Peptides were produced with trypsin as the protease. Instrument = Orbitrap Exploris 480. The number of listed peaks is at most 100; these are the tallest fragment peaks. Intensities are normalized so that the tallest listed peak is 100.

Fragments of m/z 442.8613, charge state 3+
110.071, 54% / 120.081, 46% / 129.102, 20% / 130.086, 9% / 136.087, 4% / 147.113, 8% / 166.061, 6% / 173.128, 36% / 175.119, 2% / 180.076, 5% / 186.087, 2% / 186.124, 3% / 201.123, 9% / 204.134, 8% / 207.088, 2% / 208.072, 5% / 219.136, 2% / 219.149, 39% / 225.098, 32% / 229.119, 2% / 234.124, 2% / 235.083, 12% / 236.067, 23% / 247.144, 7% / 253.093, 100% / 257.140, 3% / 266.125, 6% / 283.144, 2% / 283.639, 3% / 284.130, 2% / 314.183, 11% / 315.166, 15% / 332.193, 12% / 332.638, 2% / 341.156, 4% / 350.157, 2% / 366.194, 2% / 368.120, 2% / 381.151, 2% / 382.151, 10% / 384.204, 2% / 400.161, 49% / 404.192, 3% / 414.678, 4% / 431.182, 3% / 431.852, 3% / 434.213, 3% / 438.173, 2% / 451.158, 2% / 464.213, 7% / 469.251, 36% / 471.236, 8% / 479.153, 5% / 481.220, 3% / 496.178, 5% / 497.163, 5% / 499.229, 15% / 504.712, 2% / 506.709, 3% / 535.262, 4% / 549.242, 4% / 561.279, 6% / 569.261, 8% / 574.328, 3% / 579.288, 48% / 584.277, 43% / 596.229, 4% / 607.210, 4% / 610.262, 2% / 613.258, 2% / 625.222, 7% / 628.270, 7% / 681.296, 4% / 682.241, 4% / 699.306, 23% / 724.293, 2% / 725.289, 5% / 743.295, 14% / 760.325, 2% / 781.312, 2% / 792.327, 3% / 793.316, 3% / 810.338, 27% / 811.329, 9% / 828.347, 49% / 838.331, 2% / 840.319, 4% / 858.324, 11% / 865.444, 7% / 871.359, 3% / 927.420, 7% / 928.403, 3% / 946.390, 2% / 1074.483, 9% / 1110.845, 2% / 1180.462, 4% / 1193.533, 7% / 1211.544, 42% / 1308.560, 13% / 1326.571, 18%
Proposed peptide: DHFVEDDHQGK
Est. probability: 99%
Monoisotopic mass: 1325.5636 Da; Mass error: -1.2 ppm; Matched intensity: 76%; Cleavages seen: 10 of 10; Order taken from the database: none
Peak assignments:
m/z 110.071: imm(H)
m/z 120.081: imm(F)
m/z 129.102: y1-H2O
m/z 130.086: y1-NH3
m/z 147.113: y1
m/z 186.087: int QG
m/z 186.124: y2-H2O
m/z 201.123: int VE-CO
m/z 204.134: y2
m/z 219.149: int FV-CO
m/z 225.098: a2
m/z 229.119: int VE
m/z 235.083: b2-H2O
m/z 247.144: int FV
m/z 253.093: b2
m/z 266.125: int HQ
m/z 283.639: y5-H2O^2
m/z 284.130: y5-NH3^2
m/z 314.183: y3-H2O
m/z 315.166: y3-NH3
m/z 332.193: y3
m/z 350.157: y6^2
m/z 368.120: int DDH
m/z 381.151: int DHQ
m/z 382.151: b3-H2O
m/z 384.204: int HFV
m/z 400.161: b3
m/z 414.678: y7^2
m/z 438.173: int DHQG
m/z 464.213: y8^2
m/z 469.251: y4
m/z 471.236: a4
m/z 481.220: b4-H2O
m/z 496.178: int DDHQ
m/z 497.163: int EDDH
m/z 499.229: b4
m/z 584.277: y5
m/z 610.262: b5-H2O
m/z 628.270: b5
m/z 681.296: y6-H2O
m/z 699.306: y6
m/z 725.289: b6-H2O
m/z 743.295: b6
m/z 810.338: y7-H2O
m/z 811.329: y7-NH3
m/z 828.347: y7
m/z 840.319: b7-H2O
m/z 858.324: b7
m/z 927.420: y8
m/z 1074.483: y9
m/z 1180.462: b10
m/z 1193.533: y10-H2O
m/z 1211.544: y10
m/z 1326.571: prec